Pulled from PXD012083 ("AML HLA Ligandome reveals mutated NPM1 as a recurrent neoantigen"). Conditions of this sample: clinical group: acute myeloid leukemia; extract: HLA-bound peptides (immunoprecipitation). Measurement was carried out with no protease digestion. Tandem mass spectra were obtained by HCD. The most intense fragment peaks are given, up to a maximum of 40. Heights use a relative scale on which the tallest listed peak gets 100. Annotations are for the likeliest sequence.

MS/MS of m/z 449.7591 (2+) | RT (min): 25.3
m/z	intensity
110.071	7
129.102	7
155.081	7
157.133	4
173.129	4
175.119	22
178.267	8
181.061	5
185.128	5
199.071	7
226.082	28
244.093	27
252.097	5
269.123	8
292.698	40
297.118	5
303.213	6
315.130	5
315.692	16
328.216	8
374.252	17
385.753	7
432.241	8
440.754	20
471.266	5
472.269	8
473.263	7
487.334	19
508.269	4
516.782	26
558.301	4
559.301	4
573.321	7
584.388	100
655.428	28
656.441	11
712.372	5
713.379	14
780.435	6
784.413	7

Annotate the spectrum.
584.39: y5
292.70: y5^2
655.43: y6
226.08: b2-18
244.09: b2
175.12: y1
440.75: precursor-18^2
487.33: y4
374.25: y3
328.22: y6^2
303.21: y2
315.13: b3
297.12: b3-18
185.13: int. LA
157.13: int. LA-28

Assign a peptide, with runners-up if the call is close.
ENAPLAKR - almost certain

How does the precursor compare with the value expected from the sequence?
Theoretical m/z 449.7589; mass error +0.5 ppm.